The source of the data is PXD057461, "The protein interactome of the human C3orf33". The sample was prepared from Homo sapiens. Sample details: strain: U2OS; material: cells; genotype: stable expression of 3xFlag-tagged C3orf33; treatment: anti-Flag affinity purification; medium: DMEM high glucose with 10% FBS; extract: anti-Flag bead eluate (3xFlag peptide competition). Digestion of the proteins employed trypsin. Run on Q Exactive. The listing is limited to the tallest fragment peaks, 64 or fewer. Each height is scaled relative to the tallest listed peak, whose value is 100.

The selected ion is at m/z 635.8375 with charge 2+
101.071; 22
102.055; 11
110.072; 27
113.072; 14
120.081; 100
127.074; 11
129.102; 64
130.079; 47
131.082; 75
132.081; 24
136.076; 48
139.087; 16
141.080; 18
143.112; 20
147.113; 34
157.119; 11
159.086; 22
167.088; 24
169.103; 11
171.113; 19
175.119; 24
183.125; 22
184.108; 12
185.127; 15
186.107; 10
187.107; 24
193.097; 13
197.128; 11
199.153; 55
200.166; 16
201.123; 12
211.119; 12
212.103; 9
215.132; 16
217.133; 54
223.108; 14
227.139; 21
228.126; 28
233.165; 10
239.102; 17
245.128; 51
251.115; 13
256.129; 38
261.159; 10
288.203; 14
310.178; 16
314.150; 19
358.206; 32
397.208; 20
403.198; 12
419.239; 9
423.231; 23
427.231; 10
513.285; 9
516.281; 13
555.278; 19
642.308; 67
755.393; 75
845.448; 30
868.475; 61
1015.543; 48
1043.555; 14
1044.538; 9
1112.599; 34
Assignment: (cam)-TPFLLSGTSYK (65%)
Marked peaks: y1 147.113; y2 310.178; y3 397.208; y5 555.278; y6 642.308; y7 755.393; y8 868.475; y9 1015.543; y10 1112.599; b2 256.129; b3 403.198; b4 516.281; y1-H2O 129.102; a1 131.082; imm(F) 120.081; imm(Y) 136.076